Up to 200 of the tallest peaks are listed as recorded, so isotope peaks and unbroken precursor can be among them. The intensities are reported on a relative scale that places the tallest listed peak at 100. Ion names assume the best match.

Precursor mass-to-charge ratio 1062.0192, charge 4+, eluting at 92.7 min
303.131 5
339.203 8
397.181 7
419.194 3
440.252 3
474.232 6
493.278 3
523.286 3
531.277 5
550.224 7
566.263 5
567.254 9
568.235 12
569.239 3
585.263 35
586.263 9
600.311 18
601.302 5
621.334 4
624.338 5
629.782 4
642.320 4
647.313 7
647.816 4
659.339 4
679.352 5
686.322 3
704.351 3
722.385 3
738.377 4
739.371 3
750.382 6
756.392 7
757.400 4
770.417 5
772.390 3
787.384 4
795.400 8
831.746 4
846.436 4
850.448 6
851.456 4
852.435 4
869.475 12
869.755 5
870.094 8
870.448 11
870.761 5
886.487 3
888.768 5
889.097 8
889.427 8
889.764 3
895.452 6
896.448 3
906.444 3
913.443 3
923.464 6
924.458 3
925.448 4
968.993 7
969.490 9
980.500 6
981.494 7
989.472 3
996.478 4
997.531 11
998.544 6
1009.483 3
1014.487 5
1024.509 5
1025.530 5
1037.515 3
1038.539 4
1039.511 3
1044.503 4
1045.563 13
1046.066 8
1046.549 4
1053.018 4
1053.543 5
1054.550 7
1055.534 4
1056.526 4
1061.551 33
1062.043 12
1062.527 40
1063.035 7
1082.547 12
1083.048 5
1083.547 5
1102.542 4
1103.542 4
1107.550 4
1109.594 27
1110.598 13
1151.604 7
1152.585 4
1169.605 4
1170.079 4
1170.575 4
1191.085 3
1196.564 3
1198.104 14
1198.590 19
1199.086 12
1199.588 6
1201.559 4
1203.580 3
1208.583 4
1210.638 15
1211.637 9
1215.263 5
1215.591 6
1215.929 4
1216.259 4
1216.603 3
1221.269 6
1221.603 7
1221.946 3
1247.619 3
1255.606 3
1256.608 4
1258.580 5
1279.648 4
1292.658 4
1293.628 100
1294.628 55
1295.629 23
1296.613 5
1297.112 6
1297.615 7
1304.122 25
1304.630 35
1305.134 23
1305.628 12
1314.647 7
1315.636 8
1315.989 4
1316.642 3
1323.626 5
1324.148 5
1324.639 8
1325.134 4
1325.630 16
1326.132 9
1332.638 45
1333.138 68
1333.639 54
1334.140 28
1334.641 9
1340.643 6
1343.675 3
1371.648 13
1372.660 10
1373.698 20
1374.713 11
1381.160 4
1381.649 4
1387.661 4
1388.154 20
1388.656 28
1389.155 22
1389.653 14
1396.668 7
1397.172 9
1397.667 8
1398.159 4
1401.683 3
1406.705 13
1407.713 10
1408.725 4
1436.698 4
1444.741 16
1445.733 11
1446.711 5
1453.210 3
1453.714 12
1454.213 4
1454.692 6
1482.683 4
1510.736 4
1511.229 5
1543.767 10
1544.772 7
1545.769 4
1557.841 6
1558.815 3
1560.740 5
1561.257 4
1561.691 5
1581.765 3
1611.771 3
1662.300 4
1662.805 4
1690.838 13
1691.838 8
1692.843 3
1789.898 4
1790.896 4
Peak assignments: 850.448 = y7, 981.494 = y8, 1082.547 = y9, 1196.564 = y10, 1293.628 = y11, 647.313 = y11++, 1406.705 = y12, 1543.767 = y13, 772.390 = y13++, 1690.838 = y14, 1789.898 = y15, 895.452 = y15++, 968.993 = y16++, 1025.530 = y17++, 1198.104 = y20++, 1255.606 = y21++, 1304.122 = y22++, 869.755 = y22+++, 1332.638 = y23++, 888.768 = y23+++, 1396.668 = y24++, 1453.210 = y25++, 1560.740 = y27++, 303.131 = b3, 585.263 = b6, 795.400 = b8, 923.464 = b9, 1024.509 = b10, 1340.643 = b13, 1453.714 = b14, 1581.765 = b15, 1324.148 = y23-NH3++, 1387.661 = y24-H2O++, 1388.154 = y24-NH3++, 567.254 = b6-H2O, 568.235 = b6-NH3, 906.444 = b9-NH3, 1107.550 = b11-H2O, 1208.583 = b12-H2O, 1323.626 = b13-NH3, 1436.698 = b14-NH3, 339.203 = internal-QPI, 397.181 = internal-NPGQ, 440.252 = internal-PIQT, 493.278 = internal-PGQPI, 621.334 = internal-PGQPIQ, 569.239 = b6-NH3 isotope, 586.263 = b6 isotope, 647.816 = y11++ isotope, 851.456 = y7 isotope, 870.094 = y22+++ isotope, 889.097 = y23+++ isotope, 889.427 = y23+++ 2nd isotope, 889.764 = y23+++ 3rd isotope, 969.490 = y16++ isotope, 1083.547 = y9 isotope, 1294.628 = y11 isotope, 1295.629 = y11 2nd isotope, 1304.630 = y22++ isotope, 1305.134 = y22++ 2nd isotope, 1305.628 = y22++ 3rd isotope, 1324.639 = y23-NH3++ isotope, 1325.134 = y23-NH3++ 2nd isotope, 1333.138 = y23++ isotope, 1333.639 = y23++ 2nd isotope, 1334.140 = y23++ 3rd isotope, 1388.656 = y24-NH3++ isotope, 1389.155 = y24-NH3++ 2nd isotope, 1389.653 = y24-NH3++ 3rd isotope, 1397.172 = y24++ isotope, 1397.667 = y24++ 2nd isotope, 1398.159 = y24++ 3rd isotope, 1407.713 = y12 isotope, 1408.725 = y12 2nd isotope, 1544.772 = y13 isotope, 1545.769 = y13 2nd isotope, 1691.838 = y14 isotope, 1692.843 = y14 2nd isotope, 1790.896 = y15 isotope
Potential peptides:
#1 STNPGQPIQTTTNLQGPDGC[Propionamide]NLFVFHIPNTMTNEALFR, probability 70%
#2 something else, probability 30%

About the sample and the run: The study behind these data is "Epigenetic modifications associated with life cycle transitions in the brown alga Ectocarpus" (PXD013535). The sample comes from Ectocarpus siliculosus. Recorded for this sample: strain: Ec32; material: histones from isolated nuclei; extract: acid-extracted histones, SDS-PAGE gel band, protease digest. The protease used was trypsin. Instrument and fragmentation method: Q Exactive HF-X, HCD.